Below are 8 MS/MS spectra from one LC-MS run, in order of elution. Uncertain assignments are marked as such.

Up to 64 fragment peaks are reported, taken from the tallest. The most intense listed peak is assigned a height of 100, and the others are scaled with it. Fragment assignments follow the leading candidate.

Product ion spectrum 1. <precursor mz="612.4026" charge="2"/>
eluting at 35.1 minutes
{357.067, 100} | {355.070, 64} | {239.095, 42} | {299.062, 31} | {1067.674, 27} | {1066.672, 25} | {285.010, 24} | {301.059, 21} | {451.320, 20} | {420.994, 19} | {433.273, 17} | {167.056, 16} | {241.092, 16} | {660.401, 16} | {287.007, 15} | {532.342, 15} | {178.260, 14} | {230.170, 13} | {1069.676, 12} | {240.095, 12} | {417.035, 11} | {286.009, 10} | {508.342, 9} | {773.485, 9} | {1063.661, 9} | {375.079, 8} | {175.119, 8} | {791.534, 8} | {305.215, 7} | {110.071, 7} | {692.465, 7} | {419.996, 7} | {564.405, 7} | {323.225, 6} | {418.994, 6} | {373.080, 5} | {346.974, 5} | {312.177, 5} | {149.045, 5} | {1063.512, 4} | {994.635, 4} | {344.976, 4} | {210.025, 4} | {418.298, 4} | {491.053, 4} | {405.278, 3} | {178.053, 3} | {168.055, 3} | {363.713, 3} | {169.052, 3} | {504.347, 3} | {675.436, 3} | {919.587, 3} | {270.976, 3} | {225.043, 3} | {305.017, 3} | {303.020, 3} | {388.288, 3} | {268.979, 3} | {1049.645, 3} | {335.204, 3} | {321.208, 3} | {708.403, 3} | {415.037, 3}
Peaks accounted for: no ion series assigned
What it could be: unidentified
Neutral mass: 1222.791 Da

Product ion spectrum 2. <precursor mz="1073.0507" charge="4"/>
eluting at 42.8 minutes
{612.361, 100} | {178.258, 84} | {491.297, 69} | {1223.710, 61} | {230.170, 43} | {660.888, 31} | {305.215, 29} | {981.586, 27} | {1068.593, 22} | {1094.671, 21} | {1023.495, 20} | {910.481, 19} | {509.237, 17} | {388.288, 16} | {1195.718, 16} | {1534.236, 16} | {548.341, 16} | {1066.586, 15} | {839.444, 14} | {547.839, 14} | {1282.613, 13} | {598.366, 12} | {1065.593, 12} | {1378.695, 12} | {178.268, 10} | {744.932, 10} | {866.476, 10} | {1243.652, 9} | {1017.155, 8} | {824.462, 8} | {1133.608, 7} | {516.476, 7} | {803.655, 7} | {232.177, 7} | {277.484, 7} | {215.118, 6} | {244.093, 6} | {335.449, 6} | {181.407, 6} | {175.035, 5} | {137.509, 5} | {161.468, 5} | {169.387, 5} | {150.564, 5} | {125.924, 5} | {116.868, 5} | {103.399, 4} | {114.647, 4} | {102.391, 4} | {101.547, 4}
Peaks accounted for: no ion series assigned
What it could be: not identified
Neutral mass: 4288.174 Da

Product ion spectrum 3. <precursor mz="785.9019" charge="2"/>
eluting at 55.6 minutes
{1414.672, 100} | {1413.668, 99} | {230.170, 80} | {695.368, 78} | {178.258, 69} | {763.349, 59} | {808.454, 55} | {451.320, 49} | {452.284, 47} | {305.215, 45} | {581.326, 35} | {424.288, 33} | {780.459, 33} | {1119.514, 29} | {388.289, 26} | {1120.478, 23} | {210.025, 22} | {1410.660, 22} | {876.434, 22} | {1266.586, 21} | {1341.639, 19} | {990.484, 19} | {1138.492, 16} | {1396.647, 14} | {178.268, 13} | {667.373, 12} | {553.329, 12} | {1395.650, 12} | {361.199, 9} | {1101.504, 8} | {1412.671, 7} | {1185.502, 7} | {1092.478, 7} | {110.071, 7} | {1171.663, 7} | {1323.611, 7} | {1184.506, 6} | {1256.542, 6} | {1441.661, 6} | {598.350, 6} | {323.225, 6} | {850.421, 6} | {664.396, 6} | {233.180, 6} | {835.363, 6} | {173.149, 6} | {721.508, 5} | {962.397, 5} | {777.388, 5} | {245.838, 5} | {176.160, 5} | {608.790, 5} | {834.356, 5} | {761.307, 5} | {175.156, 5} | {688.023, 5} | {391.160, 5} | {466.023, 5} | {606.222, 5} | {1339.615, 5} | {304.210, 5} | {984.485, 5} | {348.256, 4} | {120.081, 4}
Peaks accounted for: no ion series assigned
What it could be: none found
Neutral mass: 1569.789 Da

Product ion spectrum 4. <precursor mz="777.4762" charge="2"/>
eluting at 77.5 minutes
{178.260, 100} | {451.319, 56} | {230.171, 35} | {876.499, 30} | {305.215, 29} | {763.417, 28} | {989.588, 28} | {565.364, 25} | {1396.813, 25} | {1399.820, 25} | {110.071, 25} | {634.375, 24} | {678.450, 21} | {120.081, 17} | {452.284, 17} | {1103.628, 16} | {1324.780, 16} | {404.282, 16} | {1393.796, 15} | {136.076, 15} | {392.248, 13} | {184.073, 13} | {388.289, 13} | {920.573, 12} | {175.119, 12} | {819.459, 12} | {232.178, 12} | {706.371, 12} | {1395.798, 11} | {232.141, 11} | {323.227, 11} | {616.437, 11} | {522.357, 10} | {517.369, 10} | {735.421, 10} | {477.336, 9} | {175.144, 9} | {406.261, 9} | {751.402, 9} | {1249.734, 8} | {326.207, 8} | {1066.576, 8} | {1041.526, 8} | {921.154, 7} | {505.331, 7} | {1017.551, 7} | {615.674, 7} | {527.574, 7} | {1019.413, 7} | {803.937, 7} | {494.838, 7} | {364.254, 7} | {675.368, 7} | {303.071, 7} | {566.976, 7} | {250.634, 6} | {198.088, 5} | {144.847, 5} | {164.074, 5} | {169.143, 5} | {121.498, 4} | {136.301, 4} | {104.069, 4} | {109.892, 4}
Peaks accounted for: y1 (451.319), b5 (876.499), cleaved tag (305.215), b4 (763.417), b6 (989.588), y2 (565.364), b3 (634.375), y3 (678.450), b7 (1103.628), b1 (392.248), y5 (920.573), a4 (735.421), a2 (477.336), b2 (505.331), a1 (364.254)
What it could be:
1. [TMTpro]-SLEELLNK[TMTpro] (0.90)
From protein: Exocyst complex component 2 (Exoc2, Q9D4H1); Neutral mass: 1552.938 Da; Residues the ladder does not order: none

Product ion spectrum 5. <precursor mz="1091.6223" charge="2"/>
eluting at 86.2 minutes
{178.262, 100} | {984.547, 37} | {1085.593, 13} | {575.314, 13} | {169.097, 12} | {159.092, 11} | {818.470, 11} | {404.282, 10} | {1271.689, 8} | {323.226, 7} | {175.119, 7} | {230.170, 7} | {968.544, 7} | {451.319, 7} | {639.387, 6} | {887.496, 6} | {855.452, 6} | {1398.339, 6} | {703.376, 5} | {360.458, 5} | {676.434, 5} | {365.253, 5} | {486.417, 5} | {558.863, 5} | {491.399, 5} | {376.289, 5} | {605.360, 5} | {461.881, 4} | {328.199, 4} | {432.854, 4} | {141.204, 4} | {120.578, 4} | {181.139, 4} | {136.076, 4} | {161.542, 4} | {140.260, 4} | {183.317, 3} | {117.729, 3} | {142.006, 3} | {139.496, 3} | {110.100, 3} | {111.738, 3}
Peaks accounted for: b5 (818.470), b1 (404.282), y6 (968.544), y1 (451.319), y3 (639.387), y5 (855.452), a1 (376.289), b3 (605.360)
What it could be:
1. [TMTpro]-VNSVNPTVVLTDMGK[TMTpro] (0.90)
From protein: Carbonyl reductase [NADPH] 2 (Cbr2, P08074); Neutral mass: 2181.230 Da; Residues the ladder does not order: N2-S3, V4-N5, P6-V9, T11-D12, M13-G14

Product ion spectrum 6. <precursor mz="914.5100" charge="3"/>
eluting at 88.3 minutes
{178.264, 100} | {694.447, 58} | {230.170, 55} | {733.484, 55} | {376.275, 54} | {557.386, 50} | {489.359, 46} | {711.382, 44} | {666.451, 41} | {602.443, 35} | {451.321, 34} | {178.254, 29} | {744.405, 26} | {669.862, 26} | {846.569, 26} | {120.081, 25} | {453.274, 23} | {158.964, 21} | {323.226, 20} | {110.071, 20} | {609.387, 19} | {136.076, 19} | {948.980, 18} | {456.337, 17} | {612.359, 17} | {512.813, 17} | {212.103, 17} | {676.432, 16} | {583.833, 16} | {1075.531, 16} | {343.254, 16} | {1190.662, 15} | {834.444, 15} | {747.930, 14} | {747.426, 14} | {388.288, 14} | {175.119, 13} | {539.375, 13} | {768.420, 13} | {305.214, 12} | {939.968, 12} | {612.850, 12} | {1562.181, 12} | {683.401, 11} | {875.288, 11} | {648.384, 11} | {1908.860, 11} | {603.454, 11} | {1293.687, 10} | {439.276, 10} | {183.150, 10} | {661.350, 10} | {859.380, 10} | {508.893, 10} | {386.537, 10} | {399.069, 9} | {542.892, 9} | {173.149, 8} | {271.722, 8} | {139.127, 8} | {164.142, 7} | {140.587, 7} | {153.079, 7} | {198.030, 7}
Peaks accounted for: no ion series assigned
What it could be: not identified
Neutral mass: 2740.508 Da

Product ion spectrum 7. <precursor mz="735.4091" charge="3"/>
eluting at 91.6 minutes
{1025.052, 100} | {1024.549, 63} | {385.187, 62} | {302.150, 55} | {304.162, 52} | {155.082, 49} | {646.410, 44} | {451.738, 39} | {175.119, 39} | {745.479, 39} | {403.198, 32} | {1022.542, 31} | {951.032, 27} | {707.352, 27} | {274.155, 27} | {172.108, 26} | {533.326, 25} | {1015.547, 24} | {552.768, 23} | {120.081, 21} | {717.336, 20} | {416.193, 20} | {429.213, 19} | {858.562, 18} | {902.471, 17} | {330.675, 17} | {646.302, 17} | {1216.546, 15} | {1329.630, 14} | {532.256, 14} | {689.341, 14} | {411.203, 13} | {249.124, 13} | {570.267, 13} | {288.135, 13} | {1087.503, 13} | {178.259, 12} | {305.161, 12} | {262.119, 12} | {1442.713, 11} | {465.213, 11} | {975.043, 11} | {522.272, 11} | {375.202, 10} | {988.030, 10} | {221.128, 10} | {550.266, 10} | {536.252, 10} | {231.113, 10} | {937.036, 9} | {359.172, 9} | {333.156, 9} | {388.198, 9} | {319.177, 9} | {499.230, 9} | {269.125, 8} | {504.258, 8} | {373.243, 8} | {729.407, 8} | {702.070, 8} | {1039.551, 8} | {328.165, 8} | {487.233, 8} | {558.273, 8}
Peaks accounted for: b3 (646.410), y1 (175.119), b4 (745.479), b17^2 (1015.547), b5 (858.562), y13-17 (1329.630), y14-17 (1442.713), precursor-18^3 (729.407)
What it could be:
1. [TMTpro]-ELVVLGYNGALPNGDRGR (0.60)
Neutral mass: 2203.205 Da

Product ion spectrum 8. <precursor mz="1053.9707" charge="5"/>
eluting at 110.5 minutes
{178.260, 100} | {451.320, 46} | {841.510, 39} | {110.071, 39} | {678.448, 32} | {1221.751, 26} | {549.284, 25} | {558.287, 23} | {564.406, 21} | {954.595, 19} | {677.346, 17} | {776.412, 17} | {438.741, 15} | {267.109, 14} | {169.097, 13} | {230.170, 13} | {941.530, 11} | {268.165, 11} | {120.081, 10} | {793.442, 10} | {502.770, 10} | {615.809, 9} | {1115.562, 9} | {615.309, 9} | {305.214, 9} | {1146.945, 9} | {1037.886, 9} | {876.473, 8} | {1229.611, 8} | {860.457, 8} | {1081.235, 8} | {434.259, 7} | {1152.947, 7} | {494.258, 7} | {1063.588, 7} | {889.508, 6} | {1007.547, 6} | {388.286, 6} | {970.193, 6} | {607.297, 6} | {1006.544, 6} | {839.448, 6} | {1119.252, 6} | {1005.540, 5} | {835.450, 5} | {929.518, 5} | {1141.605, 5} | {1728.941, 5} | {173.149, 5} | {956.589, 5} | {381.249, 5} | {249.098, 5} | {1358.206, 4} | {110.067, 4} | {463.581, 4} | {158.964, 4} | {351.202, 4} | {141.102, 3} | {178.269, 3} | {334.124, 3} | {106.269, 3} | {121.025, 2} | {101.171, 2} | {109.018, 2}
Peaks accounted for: y1 (451.320), y4 (841.510), immonium H (110.071), y3 (678.448), y8 (1221.751), b2 (549.284), y2 (564.406), y5 (954.595), b3 (677.346), b4 (776.412), int PAV (268.165), immonium F (120.081), b7-64 (1115.562), cleaved tag (305.214), b8-64 (1229.611), b1 (434.259), int PPK[TMTpro]FD (889.508), int PAVL (381.249), int MAM (334.124)
What it could be:
1. [TMTpro]-EDQVM[Oxidation]QQNPPK[TMTpro]FDK[TMTpro]IEDMAMLTFLHEPAVLYNLK[TMTpro] (0.55)
2. [TMTpro]-EDQVMQQNPPK[TMTpro]FDK[TMTpro]IEDM[Oxidation]AMLTFLHEPAVLYNLK[TMTpro] (0.20)
3. [TMTpro]-EDQVMQQNPPK[TMTpro]FDK[TMTpro]IEDMAM[Oxidation]LTFLHEPAVLYNLK[TMTpro] (0.20)
Neutral mass: 5264.817 Da

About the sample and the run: The sample originates from Mus musculus. Recorded for this sample: material: heart. Proteins were cut into peptides with trypsin. Spectra were recorded on Orbitrap Fusion Lumos using HCD fragmentation.